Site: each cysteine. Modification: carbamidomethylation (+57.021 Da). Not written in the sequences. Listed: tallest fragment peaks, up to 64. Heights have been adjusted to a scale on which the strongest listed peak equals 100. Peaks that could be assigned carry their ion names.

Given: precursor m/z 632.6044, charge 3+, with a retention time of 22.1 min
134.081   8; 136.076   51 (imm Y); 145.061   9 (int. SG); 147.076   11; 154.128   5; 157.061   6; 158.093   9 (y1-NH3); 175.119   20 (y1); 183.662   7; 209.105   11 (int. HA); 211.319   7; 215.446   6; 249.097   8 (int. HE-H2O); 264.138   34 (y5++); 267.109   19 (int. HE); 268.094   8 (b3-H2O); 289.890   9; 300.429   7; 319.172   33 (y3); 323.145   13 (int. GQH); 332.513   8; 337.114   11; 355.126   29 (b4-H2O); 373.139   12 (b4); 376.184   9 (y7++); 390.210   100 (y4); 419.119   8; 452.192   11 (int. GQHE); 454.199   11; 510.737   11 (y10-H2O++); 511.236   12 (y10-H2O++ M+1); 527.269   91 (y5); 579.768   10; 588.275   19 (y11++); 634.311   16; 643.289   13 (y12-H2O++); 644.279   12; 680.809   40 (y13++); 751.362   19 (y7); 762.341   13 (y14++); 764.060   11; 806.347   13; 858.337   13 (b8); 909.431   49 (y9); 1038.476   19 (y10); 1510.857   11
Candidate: [-17.0265]-QSSSYGQHESASHHASGR (prob. 0.99)
PTMs: cyclisation to pyroglutamate on the N-terminus
Elemental formula: C76H110N28O30
Monoisotopic mass: 1894.7943 Da
Error: -1.5 ppm
Share of listed intensity explained: 79%
Protein: Hornerin (HRNR, Q86YZ3)
Residues: 863-880

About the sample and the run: The biological material was derived from Homo sapiens. Sample details: strain: Huh-7; material: exosomes; method: SILAC, Q Exactive. The method of fragmentation was HCD.